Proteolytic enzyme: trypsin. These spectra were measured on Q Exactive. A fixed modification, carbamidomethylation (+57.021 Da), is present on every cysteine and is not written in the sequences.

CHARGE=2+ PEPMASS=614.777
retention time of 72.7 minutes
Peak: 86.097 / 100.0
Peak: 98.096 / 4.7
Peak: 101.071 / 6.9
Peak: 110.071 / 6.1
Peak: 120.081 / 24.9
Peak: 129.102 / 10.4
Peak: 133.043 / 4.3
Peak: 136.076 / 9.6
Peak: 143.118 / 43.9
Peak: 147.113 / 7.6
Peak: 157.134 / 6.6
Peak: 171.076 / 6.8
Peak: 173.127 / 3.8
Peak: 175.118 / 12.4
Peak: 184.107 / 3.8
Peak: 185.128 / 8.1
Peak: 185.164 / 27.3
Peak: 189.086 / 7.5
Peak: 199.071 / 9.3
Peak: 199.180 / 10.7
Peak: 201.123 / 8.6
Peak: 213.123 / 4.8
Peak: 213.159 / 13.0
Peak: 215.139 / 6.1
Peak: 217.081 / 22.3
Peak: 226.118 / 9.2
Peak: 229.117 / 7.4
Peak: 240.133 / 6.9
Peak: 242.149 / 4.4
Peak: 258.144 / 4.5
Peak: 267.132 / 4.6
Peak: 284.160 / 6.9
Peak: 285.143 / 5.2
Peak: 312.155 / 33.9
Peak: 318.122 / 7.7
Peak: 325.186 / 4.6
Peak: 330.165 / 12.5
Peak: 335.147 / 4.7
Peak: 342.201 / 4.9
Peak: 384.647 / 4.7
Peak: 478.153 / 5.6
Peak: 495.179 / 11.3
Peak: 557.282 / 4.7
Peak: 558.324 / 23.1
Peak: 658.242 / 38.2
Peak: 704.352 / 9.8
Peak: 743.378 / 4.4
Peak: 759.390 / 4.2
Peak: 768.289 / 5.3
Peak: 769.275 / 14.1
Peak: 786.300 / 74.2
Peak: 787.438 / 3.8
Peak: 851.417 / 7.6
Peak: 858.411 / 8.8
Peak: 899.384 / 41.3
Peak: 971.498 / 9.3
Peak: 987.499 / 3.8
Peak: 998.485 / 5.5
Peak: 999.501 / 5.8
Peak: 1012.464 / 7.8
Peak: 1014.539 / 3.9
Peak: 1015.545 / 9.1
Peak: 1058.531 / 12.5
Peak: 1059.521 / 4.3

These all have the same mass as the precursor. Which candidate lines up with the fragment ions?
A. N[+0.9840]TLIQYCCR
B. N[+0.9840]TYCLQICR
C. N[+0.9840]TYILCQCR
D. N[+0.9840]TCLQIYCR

It's A: N[+0.9840]TLIQYCCR.

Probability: 0.98
Peak labels:
  86.097 immonium L/I
  786.300 y5
  899.384 y6
  658.242 y4
  312.155 b3-H2O
  217.081 b2
  769.275 y5-NH3
  330.165 b3
  175.118 y1
  495.179 y3
  136.076 immonium Y
  199.071 b2-H2O
  1012.464 y7
  318.122 y2-NH3
  189.086 a2
  101.071 immonium Q
  215.139 internal TL
  478.153 y3-NH3
  335.147 y2
  242.149 internal IQ
  133.043 immonium C(cam)